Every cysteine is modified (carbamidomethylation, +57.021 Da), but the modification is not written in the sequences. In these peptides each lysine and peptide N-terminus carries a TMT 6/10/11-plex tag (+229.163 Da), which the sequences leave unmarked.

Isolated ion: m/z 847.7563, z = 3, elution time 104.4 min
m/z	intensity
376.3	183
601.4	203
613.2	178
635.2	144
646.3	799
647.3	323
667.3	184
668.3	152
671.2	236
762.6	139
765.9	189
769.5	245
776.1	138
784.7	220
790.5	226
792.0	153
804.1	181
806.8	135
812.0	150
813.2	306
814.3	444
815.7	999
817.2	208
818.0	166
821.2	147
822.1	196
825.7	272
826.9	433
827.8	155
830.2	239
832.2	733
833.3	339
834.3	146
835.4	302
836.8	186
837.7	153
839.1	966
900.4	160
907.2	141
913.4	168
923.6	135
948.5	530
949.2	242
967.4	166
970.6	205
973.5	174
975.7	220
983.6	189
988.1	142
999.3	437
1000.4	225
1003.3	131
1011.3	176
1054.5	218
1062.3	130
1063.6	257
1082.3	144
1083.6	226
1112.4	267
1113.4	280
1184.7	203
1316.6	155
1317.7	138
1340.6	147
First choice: MGLDPACQVDIICGDHLLER
How sure: 0.99
Also possible: none
PTMs: only the fixed ones
Monoisotopic mass: 2540.2388 Da
Share of listed intensity explained: 27%
Bond coverage: 9 of 19
Source protein: Polycomb group RING finger protein 6 (Pcgf6, Q99NA9)
Residues: 299-318
Neutral mass: 2540.247 Da
Order not shown by the fragments: M1-G2, L3-D4, P5-A6, Q8-V9, C13-D15, H16-R20
Annotation:
376.3	183	?
601.4	203	?
613.2	178	y10++
635.2	144	?
646.3	799	b4+
647.3	323	b4+ iso1
667.3	184	y5+
668.3	152	?
671.2	236	y17+++ or y11++
762.6	139	?
765.9	189	?
769.5	245	?
776.1	138	?
784.7	220	y13++
790.5	226	?
792.0	153	?
804.1	181	?
806.8	135	?
812.0	150	?
813.2	306	?
814.3	444	b6+
815.7	999	?
817.2	208	?
818.0	166	?
821.2	147	?
822.1	196	?
825.7	272	?
826.9	433	?
827.8	155	?
830.2	239	?
832.2	733	?
833.3	339	?
834.3	146	?
835.4	302	?
836.8	186	?
837.7	153	?
839.1	966	?
900.4	160	?
907.2	141	?
913.4	168	?
923.6	135	?
948.5	530	y16++
949.2	242	?
967.4	166	?
970.6	205	?
973.5	174	?
975.7	220	?
983.6	189	?
988.1	142	?
999.3	437	y8+
1000.4	225	y8+ iso1
1003.3	131	?
1011.3	176	?
1054.5	218	?
1062.3	130	y18++
1063.6	257	?
1082.3	144	?
1083.6	226	?
1112.4	267	y9+
1113.4	280	?
1184.7	203	?
1316.6	155	b10+
1317.7	138	b10+ iso1
1340.6	147	y11+

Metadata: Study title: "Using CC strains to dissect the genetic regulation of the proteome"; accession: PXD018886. Organism of origin: Mus musculus. Liver proteomes from male and female mice of 58 Collaborative Cross inbred strains were profiled to study genetic and sex regulation of protein abundance and map protein QTLs. Samples were multiplexed in twelve TMT11plex sets with a pooled reference channel, each fractionated before LC-MS/MS. Conditions of this sample: material: liver; strain: Collaborative Cross inbred strains (mixed); mixed: 10 Collaborative Cross mice of both sexes plus pooled reference channel. Proteins were proteolysed with trypsin. Run on Orbitrap Fusion Lumos, fragmented with CID. Fragments were measured at unit resolution, so match them within 0.5 m/z.